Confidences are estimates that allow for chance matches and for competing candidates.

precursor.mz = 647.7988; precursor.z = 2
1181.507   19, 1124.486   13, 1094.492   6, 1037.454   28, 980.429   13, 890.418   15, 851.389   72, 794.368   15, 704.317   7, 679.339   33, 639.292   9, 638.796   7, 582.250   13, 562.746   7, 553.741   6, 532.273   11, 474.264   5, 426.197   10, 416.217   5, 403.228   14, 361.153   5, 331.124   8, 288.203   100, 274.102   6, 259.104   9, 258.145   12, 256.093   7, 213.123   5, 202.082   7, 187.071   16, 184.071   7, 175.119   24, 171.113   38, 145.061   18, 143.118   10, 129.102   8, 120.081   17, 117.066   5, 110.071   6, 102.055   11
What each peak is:
immonium E	102.055
GS-CO internal	117.066
immonium F	120.081
a2	143.118
GS internal	145.061
b2	171.113
y1	175.119
GSG-H2O internal	184.071
GE internal	187.071
GSG internal	202.082
SGE-H2O internal	256.093
b3	258.145
SGE internal	274.102
y2	288.203
GSGE internal	331.124
y3	403.228
y7^2	426.197
y4	532.273
y10-H2O^2	553.741
y10^2	562.746
y11-H2O^2	582.250
precursor-H2O^2	638.796
precursor-NH3^2	639.292
y5	679.339
y6	794.368
y7	851.389
y8	980.429
y9	1037.454
y10	1124.486
y11	1181.507
Top candidate: LGSGEGDFEDIR (prob. 99%)
Mods: none
Molecular formula: C54H83N15O22
Calculated monoisotopic mass: 1293.5837 Da
Intensity explained: 89%
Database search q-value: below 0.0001
Source protein: Uncharacterized protein (NEMVEDRAFT_v1g115630, A7SEW2)
Residues: 316-327
Protein's organism: Nematostella vectensis
Neutral mass: 1293.583 Da
Order not fixed by the main ion series: none

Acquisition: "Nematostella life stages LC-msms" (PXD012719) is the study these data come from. Sample source (organism): Nematostella vectensis. The peptides result from digestion with trypsin. Measured on Q Exactive (HCD).